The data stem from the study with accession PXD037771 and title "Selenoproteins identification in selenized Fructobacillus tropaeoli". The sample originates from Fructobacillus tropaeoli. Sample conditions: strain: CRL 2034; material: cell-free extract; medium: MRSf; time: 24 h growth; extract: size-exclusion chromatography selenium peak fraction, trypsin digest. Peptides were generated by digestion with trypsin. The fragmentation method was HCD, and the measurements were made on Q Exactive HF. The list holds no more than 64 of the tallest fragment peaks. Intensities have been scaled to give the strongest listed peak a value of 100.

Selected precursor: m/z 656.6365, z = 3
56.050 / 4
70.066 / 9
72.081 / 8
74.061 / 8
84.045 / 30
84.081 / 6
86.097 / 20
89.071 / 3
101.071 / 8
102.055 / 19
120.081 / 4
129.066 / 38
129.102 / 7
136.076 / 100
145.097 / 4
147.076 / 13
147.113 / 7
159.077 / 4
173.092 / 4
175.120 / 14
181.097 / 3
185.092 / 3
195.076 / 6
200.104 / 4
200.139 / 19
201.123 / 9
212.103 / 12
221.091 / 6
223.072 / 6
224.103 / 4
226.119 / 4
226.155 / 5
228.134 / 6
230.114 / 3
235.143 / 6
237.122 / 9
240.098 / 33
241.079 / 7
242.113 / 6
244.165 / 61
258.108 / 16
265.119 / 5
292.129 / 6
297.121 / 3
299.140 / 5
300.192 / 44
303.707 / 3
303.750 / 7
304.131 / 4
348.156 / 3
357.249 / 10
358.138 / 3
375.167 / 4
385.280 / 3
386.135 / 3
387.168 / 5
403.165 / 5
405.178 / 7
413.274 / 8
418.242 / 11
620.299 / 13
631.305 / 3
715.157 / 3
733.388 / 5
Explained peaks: 175.120 [y1 +R], 418.242 [y3 +KD], 620.299 [y5 +SD], 733.388 [y6 +I], 258.108 [b2 +EQ], 240.098 [b2-H2O], 241.079 [b2-NH3], 403.165 [b3-H2O], 102.055 [a1], 230.114 [a2], 74.061 [Imm-T], 84.045 [Imm-E-H2O], 84.081 [Imm-K-NH3], 86.097 [Imm-L/I], 101.071 [Imm-Q], 136.076 [Imm-Y]
Interpretation: EQYGTTYYQTISDKDR, 90%
Formula: C85H126N22O32
Theoretical neutral mass: 1966.8908 Da
Precursor mass error: -1.6 ppm
Cleavages seen: 5 of 15
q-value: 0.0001
Measured neutral mass: 1966.888 Da
Residues whose order the peaks leave open: E1-Q2, Y3-T10, S12-D13, K14-D15